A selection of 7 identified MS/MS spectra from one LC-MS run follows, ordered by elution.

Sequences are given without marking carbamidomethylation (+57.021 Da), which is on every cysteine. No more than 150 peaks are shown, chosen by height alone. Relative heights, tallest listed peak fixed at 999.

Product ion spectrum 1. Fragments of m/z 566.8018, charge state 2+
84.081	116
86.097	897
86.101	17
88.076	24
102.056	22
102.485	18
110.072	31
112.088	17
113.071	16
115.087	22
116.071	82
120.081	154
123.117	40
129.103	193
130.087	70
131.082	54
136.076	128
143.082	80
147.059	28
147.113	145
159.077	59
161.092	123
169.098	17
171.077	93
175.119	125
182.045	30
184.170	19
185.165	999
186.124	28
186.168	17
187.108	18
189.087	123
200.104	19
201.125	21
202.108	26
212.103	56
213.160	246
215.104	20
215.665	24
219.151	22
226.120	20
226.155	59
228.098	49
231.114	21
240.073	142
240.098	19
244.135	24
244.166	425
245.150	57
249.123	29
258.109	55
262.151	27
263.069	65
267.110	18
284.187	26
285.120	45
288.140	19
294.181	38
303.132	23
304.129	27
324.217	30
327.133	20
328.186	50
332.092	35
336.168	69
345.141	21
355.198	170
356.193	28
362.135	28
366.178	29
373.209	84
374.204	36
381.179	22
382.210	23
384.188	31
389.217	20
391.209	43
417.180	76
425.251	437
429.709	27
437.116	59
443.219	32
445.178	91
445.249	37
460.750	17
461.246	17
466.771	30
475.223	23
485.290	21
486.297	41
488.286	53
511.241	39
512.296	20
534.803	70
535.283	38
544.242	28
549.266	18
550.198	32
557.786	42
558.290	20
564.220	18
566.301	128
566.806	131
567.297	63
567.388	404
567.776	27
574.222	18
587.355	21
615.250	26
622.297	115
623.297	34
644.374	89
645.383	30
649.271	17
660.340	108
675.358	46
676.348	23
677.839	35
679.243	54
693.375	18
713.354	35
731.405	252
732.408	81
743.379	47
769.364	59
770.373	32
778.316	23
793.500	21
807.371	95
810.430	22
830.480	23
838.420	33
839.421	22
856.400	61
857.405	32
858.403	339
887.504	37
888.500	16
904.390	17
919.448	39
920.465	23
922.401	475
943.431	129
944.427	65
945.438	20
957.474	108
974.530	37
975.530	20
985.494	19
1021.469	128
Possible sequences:
  GTSGVSGVVVDR, 0.90
Elemental formula: C46H81N15O18
Assigned peaks: immonium R-17 (112.088) | a2 (131.082) | b2 (159.077) | y1 (175.119) | b3-18 (228.098) | b4-18 (285.120) | b4 (303.132) | b5-18 (384.188) | y3 (389.217) | y4 (488.286) | precursor(2+) (566.806) | y5 (587.355) | y6 (644.374) | y6+i (645.383) | y7 (731.405) | y7+i (732.408) | y8 (830.480) | y9 (887.504) | y9+i (888.500) | y10 (974.530) | y10+i (975.530)
Looks chimeric with: STSSFSCLSR/2 at m/z 566.26, with b2 (189.087) | y2 (262.151) | y5 (622.297) | y6 (769.364) | y7 (856.400) | y8 (943.431)

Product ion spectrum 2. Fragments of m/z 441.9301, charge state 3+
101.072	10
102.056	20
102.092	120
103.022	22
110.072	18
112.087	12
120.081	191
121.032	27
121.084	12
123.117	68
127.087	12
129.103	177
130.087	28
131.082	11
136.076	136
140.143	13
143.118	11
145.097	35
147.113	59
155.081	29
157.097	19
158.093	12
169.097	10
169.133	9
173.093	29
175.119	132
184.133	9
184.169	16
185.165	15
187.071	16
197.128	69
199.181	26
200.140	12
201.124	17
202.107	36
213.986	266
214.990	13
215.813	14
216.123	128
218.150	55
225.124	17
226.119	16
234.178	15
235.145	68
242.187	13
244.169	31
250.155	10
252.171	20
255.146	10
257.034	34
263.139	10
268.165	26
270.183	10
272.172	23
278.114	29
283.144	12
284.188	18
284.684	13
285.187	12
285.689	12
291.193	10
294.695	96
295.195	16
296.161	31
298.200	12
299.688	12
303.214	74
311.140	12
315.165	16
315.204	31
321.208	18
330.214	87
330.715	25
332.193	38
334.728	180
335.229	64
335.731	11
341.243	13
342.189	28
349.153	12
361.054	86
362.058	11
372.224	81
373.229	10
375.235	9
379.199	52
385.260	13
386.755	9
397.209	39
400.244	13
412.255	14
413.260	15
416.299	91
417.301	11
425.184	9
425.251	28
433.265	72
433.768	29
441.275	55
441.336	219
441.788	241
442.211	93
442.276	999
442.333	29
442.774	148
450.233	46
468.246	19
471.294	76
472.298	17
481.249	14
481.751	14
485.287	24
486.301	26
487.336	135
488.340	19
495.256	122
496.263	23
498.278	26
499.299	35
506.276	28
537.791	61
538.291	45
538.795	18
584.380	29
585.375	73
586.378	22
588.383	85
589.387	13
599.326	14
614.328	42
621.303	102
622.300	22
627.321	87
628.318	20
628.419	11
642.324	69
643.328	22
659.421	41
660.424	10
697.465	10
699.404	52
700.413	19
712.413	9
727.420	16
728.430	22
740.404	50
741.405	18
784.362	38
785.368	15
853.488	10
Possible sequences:
  RGQVGELIVGPAK, 0.90
Elemental formula: C58H102N18O17
Assigned peaks: immonium Q (101.072) | immonium E (102.056) | immonium R-17 (112.087) | y1-18 (129.103) | y1-17 (130.087) | y1 (147.113) | y2-18 (200.140) | y2-17 (201.124) | y2 (218.150) | y3 (315.204) | b3 (342.189) | y4 (372.224) | y4+i (373.229) | y9-18(2+) (433.265) | y9-18(2+)+i (433.768) | y5 (471.294) | y5+i (472.298) | b5-17 (481.249) | b5 (498.278) | y6 (584.380) | a6 (599.326) | b6 (627.321) | y7 (697.465) | a7 (712.413) | b7 (740.404) | b7+i (741.405) | b8 (853.488)
Looks chimeric with: VYDMISR/2 at m/z 442.22, with y1 (175.119) | b2 (263.139) | y3 (375.235) | y4 (506.276) | y5 (621.303) | y6 (784.362)

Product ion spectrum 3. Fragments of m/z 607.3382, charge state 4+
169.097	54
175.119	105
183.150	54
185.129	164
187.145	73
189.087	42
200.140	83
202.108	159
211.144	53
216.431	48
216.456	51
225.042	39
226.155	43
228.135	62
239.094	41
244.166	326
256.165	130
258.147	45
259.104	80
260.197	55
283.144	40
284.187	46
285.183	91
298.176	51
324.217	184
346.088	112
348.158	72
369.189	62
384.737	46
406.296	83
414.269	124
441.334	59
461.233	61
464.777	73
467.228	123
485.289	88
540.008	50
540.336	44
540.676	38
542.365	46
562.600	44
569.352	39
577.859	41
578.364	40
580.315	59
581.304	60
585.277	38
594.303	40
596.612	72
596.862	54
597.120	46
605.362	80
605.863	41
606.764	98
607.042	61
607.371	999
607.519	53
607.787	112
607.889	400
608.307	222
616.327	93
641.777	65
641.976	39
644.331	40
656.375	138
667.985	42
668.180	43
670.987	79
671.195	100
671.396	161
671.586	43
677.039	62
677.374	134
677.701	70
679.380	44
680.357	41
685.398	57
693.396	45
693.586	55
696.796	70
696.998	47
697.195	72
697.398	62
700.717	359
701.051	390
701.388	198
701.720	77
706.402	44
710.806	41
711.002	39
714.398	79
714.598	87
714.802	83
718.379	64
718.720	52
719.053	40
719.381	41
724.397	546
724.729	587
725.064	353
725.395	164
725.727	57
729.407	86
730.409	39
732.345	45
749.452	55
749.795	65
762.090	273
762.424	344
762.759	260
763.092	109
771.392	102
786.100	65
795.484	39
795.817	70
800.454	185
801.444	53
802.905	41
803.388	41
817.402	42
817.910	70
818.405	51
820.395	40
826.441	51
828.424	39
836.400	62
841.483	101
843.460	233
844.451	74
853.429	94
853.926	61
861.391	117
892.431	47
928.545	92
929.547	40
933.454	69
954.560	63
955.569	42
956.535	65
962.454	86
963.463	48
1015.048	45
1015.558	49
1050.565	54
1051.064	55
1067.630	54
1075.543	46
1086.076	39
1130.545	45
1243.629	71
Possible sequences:
  AALAAYEERELPALKEEKPGLK, 0.99
Elemental formula: C109H180N28O34
Assigned peaks: b3 (256.165) | y2 (260.197) | y4 (414.269) | y8(2+) (464.777) | y5 (542.365) | y11(2+) (605.362) | y11(2+)+i (605.863) | y17(3+) (677.039) | y17(3+)+i (677.374) | y18(3+) (700.717) | y18(3+)+i (701.051) | y18(3+)+2i (701.388) | y18(3+)+3i (701.720) | y19(3+) (724.397) | y19(3+)+i (724.729) | y19(3+)+2i (725.064) | y19(3+)+3i (725.395) | y20(3+) (762.090) | y20(3+)+i (762.424) | y20(3+)+2i (762.759) | y20(3+)+3i (763.092) | y7 (800.454) | y8 (928.545) | y8+i (929.547) | y17(2+) (1015.048) | y17(2+)+i (1015.558) | y18(2+) (1050.565) | y18(2+)+i (1051.064) | b20-17(2+) (1075.543) | y19(2+) (1086.076)
Looks chimeric with: GSNLNLDSGIPK/2 at m/z 607.82, with y2 (244.166) | b3 (259.104) | y6 (616.327) | y8 (843.460) | y9 (956.535)

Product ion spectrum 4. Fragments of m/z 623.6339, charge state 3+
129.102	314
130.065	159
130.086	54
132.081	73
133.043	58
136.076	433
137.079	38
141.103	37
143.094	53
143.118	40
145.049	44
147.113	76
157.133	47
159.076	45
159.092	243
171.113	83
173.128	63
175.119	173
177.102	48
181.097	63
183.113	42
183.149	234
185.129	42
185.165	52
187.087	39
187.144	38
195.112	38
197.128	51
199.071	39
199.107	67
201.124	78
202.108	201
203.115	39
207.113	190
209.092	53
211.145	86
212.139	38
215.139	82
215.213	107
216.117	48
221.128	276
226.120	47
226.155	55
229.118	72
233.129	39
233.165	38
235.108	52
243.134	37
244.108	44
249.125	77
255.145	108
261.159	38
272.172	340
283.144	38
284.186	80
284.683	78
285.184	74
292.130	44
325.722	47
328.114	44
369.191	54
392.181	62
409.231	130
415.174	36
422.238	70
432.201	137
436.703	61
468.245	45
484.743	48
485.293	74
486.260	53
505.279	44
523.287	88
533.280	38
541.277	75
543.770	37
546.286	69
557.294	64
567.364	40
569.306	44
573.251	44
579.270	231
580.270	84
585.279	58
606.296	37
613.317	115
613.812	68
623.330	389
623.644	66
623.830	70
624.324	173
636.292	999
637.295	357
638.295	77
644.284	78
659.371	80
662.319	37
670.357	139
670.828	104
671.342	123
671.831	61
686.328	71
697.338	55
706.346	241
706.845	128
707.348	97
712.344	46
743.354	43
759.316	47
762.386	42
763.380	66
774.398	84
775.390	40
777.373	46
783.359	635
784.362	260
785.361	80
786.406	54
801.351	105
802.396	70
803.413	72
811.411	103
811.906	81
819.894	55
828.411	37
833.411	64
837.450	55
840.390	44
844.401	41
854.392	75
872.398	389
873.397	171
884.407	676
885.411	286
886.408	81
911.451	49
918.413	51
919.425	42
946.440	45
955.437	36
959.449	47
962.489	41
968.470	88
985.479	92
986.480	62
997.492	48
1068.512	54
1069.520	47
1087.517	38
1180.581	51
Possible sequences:
  LDKEAEDAITFGFCPR, 0.99
Elemental formula: C82H125N21O27S
Assigned peaks: immonium C(cam) (133.043) | int AI-28 (157.133) | y1 (175.119) | int AI (185.129) | int IT-28 (187.144) | int IT-18 (197.128) | a2 (201.124) | int IT (215.139) | int TF-28 (221.128) | b2 (229.118) | int TF (249.125) | y2-17 (255.145) | y2 (272.172) | y6(2+) (392.181) | y3-17 (415.174) | y3 (432.201) | b8(2+) (436.703) | b4-18 (468.245) | b4 (486.260) | b10(2+) (543.770) | b5 (557.294) | y4 (579.270) | y4+i (580.270) | y5 (636.292) | y5+i (637.295) | y5+2i (638.295) | b6 (686.328) | y6 (783.359) | y6+i (784.362) | y6+2i (785.361) | a8 (844.401) | b8-18 (854.392) | b8 (872.398) | b8+i (873.397) | y7 (884.407) | y7+i (885.411) | y7+2i (886.408) | b9 (985.479) | b9+i (986.480) | y8 (997.492)

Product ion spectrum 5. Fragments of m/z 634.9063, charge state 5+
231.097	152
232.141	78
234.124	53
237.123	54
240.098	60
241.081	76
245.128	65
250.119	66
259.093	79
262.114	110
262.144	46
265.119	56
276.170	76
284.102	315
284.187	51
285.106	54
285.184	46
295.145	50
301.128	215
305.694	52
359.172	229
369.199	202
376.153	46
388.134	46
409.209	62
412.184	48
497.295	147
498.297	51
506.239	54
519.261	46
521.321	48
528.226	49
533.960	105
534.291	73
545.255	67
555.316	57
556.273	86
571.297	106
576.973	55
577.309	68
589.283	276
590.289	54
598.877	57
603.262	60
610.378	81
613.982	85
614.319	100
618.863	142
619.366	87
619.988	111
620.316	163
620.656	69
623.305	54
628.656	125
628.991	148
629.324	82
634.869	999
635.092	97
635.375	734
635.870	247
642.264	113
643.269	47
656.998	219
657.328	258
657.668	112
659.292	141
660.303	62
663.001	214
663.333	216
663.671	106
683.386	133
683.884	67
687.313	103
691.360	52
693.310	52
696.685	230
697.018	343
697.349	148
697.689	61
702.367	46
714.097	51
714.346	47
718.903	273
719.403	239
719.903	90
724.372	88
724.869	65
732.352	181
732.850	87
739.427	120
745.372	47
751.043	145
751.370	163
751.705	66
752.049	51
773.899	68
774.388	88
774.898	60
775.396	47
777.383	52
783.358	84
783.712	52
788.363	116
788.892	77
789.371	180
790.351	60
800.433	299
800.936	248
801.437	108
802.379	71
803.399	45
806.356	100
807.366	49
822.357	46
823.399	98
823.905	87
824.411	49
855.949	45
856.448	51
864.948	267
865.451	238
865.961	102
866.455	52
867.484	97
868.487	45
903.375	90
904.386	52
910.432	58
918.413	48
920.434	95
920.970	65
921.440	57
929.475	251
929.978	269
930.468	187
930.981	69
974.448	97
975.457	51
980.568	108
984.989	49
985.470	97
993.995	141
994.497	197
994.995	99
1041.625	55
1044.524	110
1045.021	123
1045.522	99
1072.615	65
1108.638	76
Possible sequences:
  WNPFNFNYTEEEYAEKQLQEIKHGR, 0.99
Elemental formula: C144H204N38O44
Assigned peaks: int TE (231.097) | y2 (232.141) | int YT-28 (237.123) | int EE-18 (241.081) | int PF (245.128) | int EE (259.093) | int YT (265.119) | b2-17 (284.102) | b2-17+i (285.106) | b2 (301.128) | y5(2+) (305.694) | int NPF (359.172) | y3 (369.199) | int EEE (388.134) | y4 (497.295) | y4+i (498.297) | int PFNF (506.239) | b4-17 (528.226) | y13(3+) (533.960) | y13(3+)+i (534.291) | b4 (545.255) | y14(3+) (576.973) | y14(3+)+i (577.309) | y5 (610.378) | y10(2+) (618.863) | y10(2+)+i (619.366) | y15(3+) (619.988) | b5-17 (642.264) | b5-17+i (643.269) | b5 (659.292) | y16(3+) (663.001) | y16(3+)+i (663.333) | y16(3+)+2i (663.671) | y11(2+) (683.386) | y11(2+)+i (683.884) | y17(3+) (696.685) | y17(3+)+i (697.018) | y17(3+)+2i (697.349) | y17(3+)+3i (697.689) | y12(2+) (718.903) | y12(2+)+i (719.403) | y12(2+)+2i (719.903) | y6 (739.427) | y18(3+) (751.043) | b6-18 (788.363) | y13(2+) (800.433) | y13(2+)+i (800.936) | y13(2+)+2i (801.437) | b6 (806.356) | b6+i (807.366) | y14-18(2+) (855.949) | y14-18(2+)+i (856.448) | y14(2+) (864.948) | y14(2+)+i (865.451) | y7 (867.484) | y7+i (868.487) | b7-17 (903.375) | b7-17+i (904.386) | y15-17(2+) (920.970) | y15(2+) (929.475) | y15(2+)+i (929.978) | y8 (980.568) | y16-18(2+) (984.989) | y16(2+) (993.995) | y16(2+)+i (994.497) | y16(2+)+2i (994.995) | y17(2+) (1044.524) | y17(2+)+i (1045.021) | y17(2+)+2i (1045.522) | y9 (1108.638)

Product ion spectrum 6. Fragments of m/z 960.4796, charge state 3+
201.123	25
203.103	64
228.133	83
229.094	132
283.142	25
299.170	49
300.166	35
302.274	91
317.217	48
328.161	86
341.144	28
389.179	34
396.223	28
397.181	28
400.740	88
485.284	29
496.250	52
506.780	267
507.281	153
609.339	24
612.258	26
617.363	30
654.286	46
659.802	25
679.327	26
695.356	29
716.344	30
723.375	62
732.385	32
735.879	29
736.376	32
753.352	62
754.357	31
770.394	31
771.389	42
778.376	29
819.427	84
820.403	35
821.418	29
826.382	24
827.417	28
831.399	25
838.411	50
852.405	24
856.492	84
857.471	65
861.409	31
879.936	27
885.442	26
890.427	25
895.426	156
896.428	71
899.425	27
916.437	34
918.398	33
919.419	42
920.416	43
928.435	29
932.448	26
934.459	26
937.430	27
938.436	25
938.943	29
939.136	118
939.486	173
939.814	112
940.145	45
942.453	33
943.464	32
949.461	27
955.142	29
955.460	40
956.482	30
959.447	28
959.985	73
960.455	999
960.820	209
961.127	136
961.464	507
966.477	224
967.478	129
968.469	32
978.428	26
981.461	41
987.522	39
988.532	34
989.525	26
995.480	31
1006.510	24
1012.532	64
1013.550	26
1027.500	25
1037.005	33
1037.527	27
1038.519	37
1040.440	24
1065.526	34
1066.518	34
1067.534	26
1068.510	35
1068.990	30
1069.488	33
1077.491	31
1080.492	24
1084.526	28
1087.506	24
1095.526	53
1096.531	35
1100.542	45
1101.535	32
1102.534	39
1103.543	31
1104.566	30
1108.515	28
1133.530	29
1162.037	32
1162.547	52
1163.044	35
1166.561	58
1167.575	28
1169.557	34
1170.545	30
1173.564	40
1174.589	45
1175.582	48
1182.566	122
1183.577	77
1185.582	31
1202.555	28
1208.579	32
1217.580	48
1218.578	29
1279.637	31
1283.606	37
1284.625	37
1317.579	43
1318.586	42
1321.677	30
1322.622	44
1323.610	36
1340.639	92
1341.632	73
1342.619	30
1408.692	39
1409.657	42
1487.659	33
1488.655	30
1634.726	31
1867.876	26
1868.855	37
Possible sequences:
  LNAFGLKFDDLM(ox)IEEDPDVAEAVRR, 0.90
Elemental formula: C126H199N33O42S
Assigned peaks: b2 (228.133) | b3 (299.170) | y7(2+) (400.740) | y9(2+) (506.780) | y9(2+)+i (507.281) | y15(2+) (879.936) | y16-18(2+) (928.435) | b16(2+) (934.459) | y18(2+) (1068.510) | y21-18(2+) (1208.579) | y21(2+) (1217.580) | b16 (1867.876)
Looks chimeric with: NGGVLSVAEGATSTFM(ox)GTSEFSDNSVAVK/3 at m/z 960.12, with b3 (229.094) | y3 (317.217) | b4 (328.161) | y6 (617.363) | y7 (732.385) | y10 (1095.526) | y11 (1182.566) | y12 (1283.606) | y13 (1340.639) | y14 (1487.659) | y15 (1634.726)

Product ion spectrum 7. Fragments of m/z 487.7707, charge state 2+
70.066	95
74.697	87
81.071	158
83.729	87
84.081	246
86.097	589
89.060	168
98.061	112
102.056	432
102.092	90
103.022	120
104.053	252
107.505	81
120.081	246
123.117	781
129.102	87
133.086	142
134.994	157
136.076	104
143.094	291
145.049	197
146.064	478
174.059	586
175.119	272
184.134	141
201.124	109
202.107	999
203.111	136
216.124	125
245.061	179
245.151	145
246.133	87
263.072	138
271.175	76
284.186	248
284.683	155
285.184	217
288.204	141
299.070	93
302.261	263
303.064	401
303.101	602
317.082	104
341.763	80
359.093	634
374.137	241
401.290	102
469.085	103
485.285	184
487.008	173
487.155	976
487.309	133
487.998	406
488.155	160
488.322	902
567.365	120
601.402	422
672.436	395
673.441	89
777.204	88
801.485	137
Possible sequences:
  (ac)-MEALSLLR, 0.99
Elemental formula: C42H75N11O13S
Assigned peaks: immonium L/I (86.097) | immonium E (102.056) | immonium M (104.053) | a1 (146.064) | b1 (174.059) | y1 (175.119) | y2-17 (271.175) | y2 (288.204) | b2 (303.101) | b3 (374.137) | y3 (401.290) | y5 (601.402) | y6 (672.436) | y6+i (673.441) | y7 (801.485)

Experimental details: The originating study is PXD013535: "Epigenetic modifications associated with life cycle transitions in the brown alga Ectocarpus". Species: Ectocarpus siliculosus. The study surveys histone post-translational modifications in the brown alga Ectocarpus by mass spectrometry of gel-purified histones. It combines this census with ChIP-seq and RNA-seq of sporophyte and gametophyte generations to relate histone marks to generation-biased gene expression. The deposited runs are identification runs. Conditions of this sample: strain: Ec32; material: histones from isolated nuclei; extract: acid-extracted histones, SDS-PAGE gel band, protease digest. Digest: trypsin. Tandem mass spectra were obtained on Q Exactive HF-X by means of HCD fragmentation.